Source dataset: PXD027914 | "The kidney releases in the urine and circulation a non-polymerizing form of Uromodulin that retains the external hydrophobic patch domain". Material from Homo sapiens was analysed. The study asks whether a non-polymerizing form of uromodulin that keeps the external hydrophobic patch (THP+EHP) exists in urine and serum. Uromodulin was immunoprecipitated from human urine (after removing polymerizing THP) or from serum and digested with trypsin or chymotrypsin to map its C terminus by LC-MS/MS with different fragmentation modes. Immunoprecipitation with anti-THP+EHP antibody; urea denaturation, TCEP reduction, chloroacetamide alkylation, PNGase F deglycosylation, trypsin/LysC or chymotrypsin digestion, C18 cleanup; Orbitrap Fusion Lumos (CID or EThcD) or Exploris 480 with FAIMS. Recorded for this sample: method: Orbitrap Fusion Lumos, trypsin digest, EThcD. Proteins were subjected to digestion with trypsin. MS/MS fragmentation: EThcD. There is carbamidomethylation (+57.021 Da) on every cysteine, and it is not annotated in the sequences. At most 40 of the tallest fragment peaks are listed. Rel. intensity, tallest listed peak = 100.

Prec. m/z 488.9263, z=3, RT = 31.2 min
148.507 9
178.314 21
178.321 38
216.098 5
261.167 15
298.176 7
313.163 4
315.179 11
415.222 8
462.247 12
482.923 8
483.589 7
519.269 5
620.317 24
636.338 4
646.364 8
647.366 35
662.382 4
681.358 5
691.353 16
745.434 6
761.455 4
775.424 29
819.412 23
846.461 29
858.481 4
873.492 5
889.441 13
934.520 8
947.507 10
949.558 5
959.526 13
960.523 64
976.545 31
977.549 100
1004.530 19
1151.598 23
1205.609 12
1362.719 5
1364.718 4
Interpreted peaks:
y6: 636.338
z3 +SPK: 315.179
z4 +F: 462.247
z5 +G: 519.269
z6 +T: 620.317
z7 +A: 691.353
z8 +Q: 819.412
z11 +LIC: 1205.609
z12++ +R: 681.358
b7++: 415.222
c2 +SR: 261.167
c5 +LIC: 647.366
c6 +Q: 775.424
c7 +A: 846.461
c8 +T: 947.507
c9 +G: 1004.530
c10 +F: 1151.598
z12+H: 1362.719
precursor-H2O+++: 482.923
Possible peptides:
- SRLICQATGFSPK, 99%
Precursor error: +1.1 ppm
Share of listed intensity explained: 45%
Backbone bonds with an ion: 8 of 12
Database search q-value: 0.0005
Measured neutral mass: 1463.757 Da
Order taken from the database: L3-C5, S11-K13